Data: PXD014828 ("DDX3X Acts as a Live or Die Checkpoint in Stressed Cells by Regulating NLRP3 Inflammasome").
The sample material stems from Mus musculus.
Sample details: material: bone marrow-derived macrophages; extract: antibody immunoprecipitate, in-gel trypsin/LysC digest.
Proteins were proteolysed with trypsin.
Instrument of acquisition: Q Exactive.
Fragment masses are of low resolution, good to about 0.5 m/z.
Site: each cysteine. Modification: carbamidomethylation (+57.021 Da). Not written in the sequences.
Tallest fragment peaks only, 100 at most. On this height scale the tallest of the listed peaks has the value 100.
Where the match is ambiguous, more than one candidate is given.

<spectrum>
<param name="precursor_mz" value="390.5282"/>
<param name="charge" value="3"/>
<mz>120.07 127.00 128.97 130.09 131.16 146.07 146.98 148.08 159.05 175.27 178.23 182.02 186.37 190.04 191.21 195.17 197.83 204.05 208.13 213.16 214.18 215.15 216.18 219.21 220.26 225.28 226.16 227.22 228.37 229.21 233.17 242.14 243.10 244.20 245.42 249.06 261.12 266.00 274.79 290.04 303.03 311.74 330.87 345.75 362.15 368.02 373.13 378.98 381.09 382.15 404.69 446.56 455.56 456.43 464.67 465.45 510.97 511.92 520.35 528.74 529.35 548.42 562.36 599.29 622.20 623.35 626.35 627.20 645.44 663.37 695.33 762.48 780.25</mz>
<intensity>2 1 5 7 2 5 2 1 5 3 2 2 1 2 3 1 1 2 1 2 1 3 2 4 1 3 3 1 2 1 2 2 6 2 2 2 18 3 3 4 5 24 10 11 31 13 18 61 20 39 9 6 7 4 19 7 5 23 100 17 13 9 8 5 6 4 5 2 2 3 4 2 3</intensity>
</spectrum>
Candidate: EEHILMRNQ
Confidence in the match: 0.75
Could also be: none close
Precursor neutral mass: 1168.563 Da
Fragment assignments:
y2-H2O: 243.10
y2: 261.12
y4²⁺: 274.79
b5²⁺: 311.74
a3 or b6-H2O²⁺: 368.02
y8-H2O²⁺ or b8²⁺: 511.92
y8²⁺: 520.35
y4: 548.42
b5: 622.20